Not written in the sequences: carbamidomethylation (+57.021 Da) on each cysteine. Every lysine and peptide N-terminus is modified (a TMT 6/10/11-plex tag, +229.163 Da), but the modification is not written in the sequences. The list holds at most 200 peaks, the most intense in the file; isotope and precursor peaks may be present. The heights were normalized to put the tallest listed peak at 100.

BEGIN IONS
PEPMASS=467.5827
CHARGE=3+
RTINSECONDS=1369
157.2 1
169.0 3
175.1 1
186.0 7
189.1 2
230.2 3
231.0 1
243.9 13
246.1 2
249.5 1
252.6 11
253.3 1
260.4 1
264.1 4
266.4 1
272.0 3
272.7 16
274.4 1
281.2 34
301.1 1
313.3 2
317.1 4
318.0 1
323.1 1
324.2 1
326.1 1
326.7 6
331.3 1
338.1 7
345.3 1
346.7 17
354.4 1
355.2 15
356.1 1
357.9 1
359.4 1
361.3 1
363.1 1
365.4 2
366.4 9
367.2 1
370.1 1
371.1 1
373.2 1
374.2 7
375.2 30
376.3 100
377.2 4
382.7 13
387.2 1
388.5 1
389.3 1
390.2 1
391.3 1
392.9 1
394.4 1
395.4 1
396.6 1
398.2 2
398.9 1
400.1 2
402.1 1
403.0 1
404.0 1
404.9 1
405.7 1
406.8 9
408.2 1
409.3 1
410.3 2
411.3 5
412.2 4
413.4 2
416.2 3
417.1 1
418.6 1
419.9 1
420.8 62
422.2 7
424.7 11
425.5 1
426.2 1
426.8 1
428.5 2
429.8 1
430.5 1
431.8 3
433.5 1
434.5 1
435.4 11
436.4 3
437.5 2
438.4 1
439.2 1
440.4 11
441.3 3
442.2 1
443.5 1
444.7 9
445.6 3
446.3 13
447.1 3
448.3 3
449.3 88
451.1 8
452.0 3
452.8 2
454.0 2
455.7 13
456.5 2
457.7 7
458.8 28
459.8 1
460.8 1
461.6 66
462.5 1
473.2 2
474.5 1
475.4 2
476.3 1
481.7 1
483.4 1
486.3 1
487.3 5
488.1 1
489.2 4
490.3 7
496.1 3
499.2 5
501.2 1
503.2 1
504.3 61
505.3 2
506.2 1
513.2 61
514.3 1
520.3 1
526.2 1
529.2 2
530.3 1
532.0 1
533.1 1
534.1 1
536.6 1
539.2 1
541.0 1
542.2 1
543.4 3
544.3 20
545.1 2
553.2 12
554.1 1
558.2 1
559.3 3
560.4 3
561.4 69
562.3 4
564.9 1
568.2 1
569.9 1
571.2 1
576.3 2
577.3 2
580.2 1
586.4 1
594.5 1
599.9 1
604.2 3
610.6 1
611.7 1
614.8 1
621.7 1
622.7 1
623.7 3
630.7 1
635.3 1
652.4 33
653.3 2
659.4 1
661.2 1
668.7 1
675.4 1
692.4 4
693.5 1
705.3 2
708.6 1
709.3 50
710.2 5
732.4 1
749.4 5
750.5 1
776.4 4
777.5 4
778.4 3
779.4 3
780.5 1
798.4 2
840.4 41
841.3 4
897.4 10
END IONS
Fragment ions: y1 at 376.3, y2 at 504.3, y2^2 at 252.6, b5 at 897.4, b5^2 at 449.3, b5-H2O^2 at 440.4, b6^2 or y6^2 at 513.2, prec-H2O^3 at 461.6, y2 isotope at 505.3
Best hit: M(ox)M(ox)PEFQK (moderate)

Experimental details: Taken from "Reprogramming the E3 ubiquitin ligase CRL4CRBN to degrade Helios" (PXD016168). The sample derives from Homo sapiens. Sample details: run type: fraction series; strain: Jurkat; material: cells; health: T-cell acute lymphoblastic leukemia cell line; time: 4 hours; tmt channels: vehicle (DMSO) x3, ALV1 1 µM, ALV2 1 µM; fraction: 4. enzyme=trypsin. Precursors were fragmented using CID; instrument: Orbitrap Fusion Lumos. Expect fragment mass errors of up to 0.5 m/z.